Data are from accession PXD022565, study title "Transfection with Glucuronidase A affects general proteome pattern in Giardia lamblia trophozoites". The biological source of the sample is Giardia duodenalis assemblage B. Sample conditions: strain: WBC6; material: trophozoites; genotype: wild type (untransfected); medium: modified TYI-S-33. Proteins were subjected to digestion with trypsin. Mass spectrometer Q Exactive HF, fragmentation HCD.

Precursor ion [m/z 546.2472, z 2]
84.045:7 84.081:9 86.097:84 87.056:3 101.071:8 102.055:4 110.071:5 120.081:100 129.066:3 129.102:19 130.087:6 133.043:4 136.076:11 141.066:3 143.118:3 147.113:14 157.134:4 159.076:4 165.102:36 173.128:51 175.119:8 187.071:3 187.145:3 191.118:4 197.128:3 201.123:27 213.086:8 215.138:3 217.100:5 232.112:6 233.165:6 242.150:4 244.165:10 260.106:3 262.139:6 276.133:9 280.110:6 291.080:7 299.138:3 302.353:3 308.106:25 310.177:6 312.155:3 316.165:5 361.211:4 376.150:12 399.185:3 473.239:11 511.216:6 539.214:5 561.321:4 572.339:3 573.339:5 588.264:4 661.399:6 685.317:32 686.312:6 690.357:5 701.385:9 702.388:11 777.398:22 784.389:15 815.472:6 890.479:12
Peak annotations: 84.08 is Imm-K-NH3, 120.08 is Imm-F, 129.10 is y1-H2O, 130.09 is y1-NH3, 133.04 is Imm-C(cam), 136.08 is Imm-Y, 147.11 is y1, 280.11 is a2, 308.11 is b2, 310.18 is y2, 312.16 is internal-VPD, 376.15 is internal-PDY, 473.24 is y3, 539.21 is internal-PDYY, 588.26 is y4, 685.32 is y5, 784.39 is y6
Best match: FC[Carbamidomethyl]VPDYYK (0.99)
Modified residues: carbamidomethylation on C2 | Error: +0.4 ppm | Explained intensity: 39% | Source protein: Mitogen-activated protein kinase (QR46_1372, A0A132NX52) | Order not fixed by the main ion series: F1-C2